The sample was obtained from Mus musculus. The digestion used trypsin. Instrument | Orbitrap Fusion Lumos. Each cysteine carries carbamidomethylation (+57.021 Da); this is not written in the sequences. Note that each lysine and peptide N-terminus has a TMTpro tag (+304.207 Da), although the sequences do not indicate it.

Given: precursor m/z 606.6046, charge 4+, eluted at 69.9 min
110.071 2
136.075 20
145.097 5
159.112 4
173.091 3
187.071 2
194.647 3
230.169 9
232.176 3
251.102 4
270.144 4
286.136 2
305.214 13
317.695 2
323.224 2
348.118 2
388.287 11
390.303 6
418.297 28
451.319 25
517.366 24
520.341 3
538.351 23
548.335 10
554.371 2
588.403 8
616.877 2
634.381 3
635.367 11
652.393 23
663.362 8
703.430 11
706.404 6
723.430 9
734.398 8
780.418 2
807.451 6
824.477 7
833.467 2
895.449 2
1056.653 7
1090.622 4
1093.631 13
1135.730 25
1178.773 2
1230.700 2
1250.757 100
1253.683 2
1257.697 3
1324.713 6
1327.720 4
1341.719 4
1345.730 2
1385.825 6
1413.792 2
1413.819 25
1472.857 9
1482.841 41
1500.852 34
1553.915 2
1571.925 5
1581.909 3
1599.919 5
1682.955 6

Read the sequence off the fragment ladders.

With a charge of 4+, the precursor at m/z 606.6046 amounts to 2422.389 Da as a neutral molecule.

With water plus a proton (19.018) as the starting point, the y ladder from the C-terminus reads:
y1 451.319: +432.301 = K(+304.21)
y2 538.351: +87.032 = S
y3 652.393: +114.042 = N
y4 723.430: +71.037 = A
y5 824.477: +101.047 = T
Difference between MH+ and the last y ion: 1598.92 = an open gap

b ladder from the N-terminus, baseline proton = 1.007:
b1 418.297: +417.290 = L/I with the terminal +304.21
b2 517.366: +99.069 = V
b3 588.403: +71.037 = A
b4 703.430: +115.027 = D
b5 1135.730: +432.300 = K(+304.21)
b6 1250.757: +115.027 = D
b7 1413.819: +163.062 = Y
b8 1500.852: +87.033 = S
b9 1599.919: +99.067 = V

IVADKDYSVTANSK matches; calculated mass 2422.389 Da. Caveat: nothing in these steps tells L from I.

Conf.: 99%
Peak annotations: 136.075 = Imm-Y; 145.097 = int TA-28; 173.091 = int TA; 187.071 = int AD; 251.102 = int YS; 305.214 = cleaved tag; 317.695 = y3-18^2; 390.303 = a1; 418.297 = b1; 451.319 = y1; 517.366 = b2; 520.341 = y2-18; 538.351 = y2; 548.335 = int DK; 588.403 = b3; 616.877 = b6-18^2; 634.381 = y3-18; 635.367 = y3-17; 652.393 = y3; 663.362 = int DKD; 703.430 = b4; 706.404 = y4-17; 723.430 = y4; 734.398 = int ADKD; 807.451 = y5-17; 824.477 = y5; 1135.730 = b5; 1250.757 = b6; 1385.825 = a7; 1413.819 = b7; 1472.857 = a8; 1482.841 = b8-18; 1500.852 = b8; 1571.925 = a9; 1581.909 = b9-18; 1599.919 = b9; 1682.955 = b10-18